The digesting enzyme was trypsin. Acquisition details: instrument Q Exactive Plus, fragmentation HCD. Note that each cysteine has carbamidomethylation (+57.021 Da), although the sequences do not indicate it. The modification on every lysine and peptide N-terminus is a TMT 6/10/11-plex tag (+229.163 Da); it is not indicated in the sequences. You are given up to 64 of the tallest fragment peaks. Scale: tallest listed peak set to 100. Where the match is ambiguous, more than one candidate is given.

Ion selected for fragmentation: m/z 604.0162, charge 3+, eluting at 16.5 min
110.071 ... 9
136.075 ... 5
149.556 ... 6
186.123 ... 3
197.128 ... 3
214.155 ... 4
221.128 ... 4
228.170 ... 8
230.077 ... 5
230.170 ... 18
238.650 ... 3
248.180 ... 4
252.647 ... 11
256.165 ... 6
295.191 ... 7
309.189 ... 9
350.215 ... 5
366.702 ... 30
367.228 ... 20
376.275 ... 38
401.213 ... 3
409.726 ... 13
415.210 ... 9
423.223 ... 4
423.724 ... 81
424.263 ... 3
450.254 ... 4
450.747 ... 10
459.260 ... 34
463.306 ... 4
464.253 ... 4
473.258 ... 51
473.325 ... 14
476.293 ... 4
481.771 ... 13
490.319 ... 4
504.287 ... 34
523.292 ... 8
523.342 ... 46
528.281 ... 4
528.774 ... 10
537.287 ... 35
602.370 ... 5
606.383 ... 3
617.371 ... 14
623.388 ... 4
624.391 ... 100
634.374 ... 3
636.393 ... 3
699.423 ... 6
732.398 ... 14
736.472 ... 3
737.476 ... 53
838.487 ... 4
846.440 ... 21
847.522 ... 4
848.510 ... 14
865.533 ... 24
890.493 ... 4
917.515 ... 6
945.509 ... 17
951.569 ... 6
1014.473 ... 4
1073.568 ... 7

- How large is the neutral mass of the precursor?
  (m/z − 1.00728) × 3 = 1809.027 Da.

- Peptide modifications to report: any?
  No, there is none to report.

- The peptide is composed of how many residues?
  11 residues in total.

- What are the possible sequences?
  HHIDNVQITFK
Match confidence: firm, 99%

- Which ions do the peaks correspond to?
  [(376.275, "y1"), (523.342, "y2"), (624.391, "y3"), (737.476, "y4"), (865.533, "y5"), (367.228, "b1"), (504.287, "b2"), (252.647, "b2²⁺"), (617.371, "b3"), (309.189, "b3²⁺"), (732.398, "b4"), (366.702, "b4²⁺"), (846.440, "b5"), (423.724, "b5²⁺"), (945.509, "b6"), (473.258, "b6²⁺"), (1073.568, "b7"), (537.287, "b7²⁺"), (606.383, "y3-H2O"), (847.522, "y5-H2O"), (848.510, "y5-NH3"), (424.263, "y5-H2O²⁺"), (415.210, "b5-NH3²⁺"), (464.253, "b6-H2O²⁺"), (528.281, "b7-H2O²⁺"), (528.774, "b7-NH3²⁺"), (476.293, "a2"), (917.515, "a6"), (230.077, "int DN"), (110.071, "immonium H"), (230.170, "whole tag")]